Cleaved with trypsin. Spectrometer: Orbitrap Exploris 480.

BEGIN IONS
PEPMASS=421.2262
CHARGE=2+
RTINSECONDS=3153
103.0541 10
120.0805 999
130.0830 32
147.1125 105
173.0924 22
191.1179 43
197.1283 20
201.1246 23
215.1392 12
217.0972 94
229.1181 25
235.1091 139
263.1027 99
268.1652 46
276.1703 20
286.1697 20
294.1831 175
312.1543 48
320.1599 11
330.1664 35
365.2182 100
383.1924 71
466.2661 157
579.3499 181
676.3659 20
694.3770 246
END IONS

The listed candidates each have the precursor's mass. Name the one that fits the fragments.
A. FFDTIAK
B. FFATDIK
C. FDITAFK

C, sequence FDITAFK.

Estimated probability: 0.99
Ions assigned: y1 at 147.1125 | y2 at 294.1831 | y3 at 365.2182 | y4 at 466.2661 | y5 at 579.3499 | y6 at 694.3770 | b2 at 263.1027 | y2-H2O at 276.1703 | y6-H2O at 676.3659 | a2 at 235.1091 | int. TA at 173.0924 | int. IT-H2O at 197.1283 | int. DI-CO at 201.1246 | int. IT at 215.1392 | int. DI at 229.1181 | int. DIT-H2O at 312.1543 | int. TAF at 320.1599 | int. DIT at 330.1664 | imm. F at 120.0805